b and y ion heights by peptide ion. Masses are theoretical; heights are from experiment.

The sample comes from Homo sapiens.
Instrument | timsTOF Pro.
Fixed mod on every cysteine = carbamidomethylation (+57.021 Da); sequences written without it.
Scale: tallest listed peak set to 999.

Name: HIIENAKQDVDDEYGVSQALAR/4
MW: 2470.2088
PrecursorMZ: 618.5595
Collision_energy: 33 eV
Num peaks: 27
246.156 154 y2
251.150 430 b2
304.164 224 b5(2+)
323.188 625 y6(2+)
359.240 444 y3
364.234 339 b3
401.233 164 y8(2+)
403.730 161 b7(2+)
430.277 636 y4
493.277 283 b4
525.272 325 b9(2+)
558.336 304 y5
574.807 349 b10(2+)
607.320 255 b5
632.320 657 b11(2+)
645.368 999 y6
678.357 416 b6
689.833 283 b12(2+)
744.436 133 y7
754.355 115 b13(2+)
801.458 548 y8
806.452 122 b7
864.397 314 b15(2+)
934.510 318 b8
964.521 164 y9
1049.537 276 b9
1148.606 112 b10

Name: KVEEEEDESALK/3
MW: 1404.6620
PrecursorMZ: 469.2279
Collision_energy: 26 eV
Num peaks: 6
260.197 999 y2
418.266 490 y4
486.256 403 b4
615.298 701 b5
662.336 461 y6
859.368 317 b7

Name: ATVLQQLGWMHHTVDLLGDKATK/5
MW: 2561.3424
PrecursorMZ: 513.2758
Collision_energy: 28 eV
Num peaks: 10
272.160 637 b3
366.716 999 y7(2+)
619.341 644 y6
641.362 311 b6
649.359 912 y12(2+)
732.425 847 y7
783.409 391 y14(2+)
845.509 427 y8
859.428 297 b15(2+)
960.536 304 y9

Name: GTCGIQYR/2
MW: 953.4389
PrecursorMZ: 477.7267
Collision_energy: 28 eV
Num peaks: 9
319.107 102 b3
338.182 306 y2
376.129 70 b4
466.241 394 y3
489.213 42 b5
579.325 339 y4
617.271 95 b6
636.346 999 y5
796.377 431 y6

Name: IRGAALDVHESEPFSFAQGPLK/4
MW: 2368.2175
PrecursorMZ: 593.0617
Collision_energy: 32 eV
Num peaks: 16
327.214 793 b3
357.250 463 y3
414.271 889 y4
467.267 81 b9(2+)
531.788 838 b10(2+)
542.330 713 y5
575.304 999 b11(2+)
613.367 705 y6
639.826 507 b12(2+)
688.352 720 b13(2+)
697.399 301 b7
760.435 478 y7
761.886 536 b14(2+)
796.468 338 b8
805.402 264 b15(2+)
847.467 353 y8

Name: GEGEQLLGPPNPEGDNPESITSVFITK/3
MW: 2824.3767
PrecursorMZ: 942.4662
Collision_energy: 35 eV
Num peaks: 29
248.160 330 y2
254.660 29 y4(2+)
361.245 74 y3
373.135 278 b4
501.194 275 b5
508.313 301 y4
607.381 365 y5
611.340 307 y11(2+)
614.278 298 b6
668.361 252 y12(2+)
694.413 184 y6
727.362 999 b7
784.384 291 b8
795.461 333 y7
867.433 171 y16(2+)
881.436 265 b9
908.545 420 y8
924.455 188 y17(2+)
978.489 423 b10
995.577 107 y9
1021.508 188 y19(2+)
1050.018 314 y20(2+)
1092.532 230 b11
1106.560 281 y21(2+)
1124.620 87 y10
1221.672 58 y11
1318.627 271 b13
1335.715 29 y12
1375.649 188 b14

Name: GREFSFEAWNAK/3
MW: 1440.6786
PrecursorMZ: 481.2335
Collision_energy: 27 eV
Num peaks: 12
289.140 892 b5(2+)
332.193 956 y3
490.241 999 b4
518.272 820 y4
577.273 785 b5
589.309 828 y5
648.294 228 b11(2+)
718.352 799 y6
724.341 150 b6
853.384 485 b7
924.421 357 b8
952.452 185 y8

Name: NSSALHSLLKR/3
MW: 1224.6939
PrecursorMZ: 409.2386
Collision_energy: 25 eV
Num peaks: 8
416.298 438 y3
433.782 390 y7(2+)
469.301 999 y8(2+)
512.817 520 y9(2+)
529.382 417 y4
556.333 883 y10(2+)
616.414 540 y5
753.473 123 y6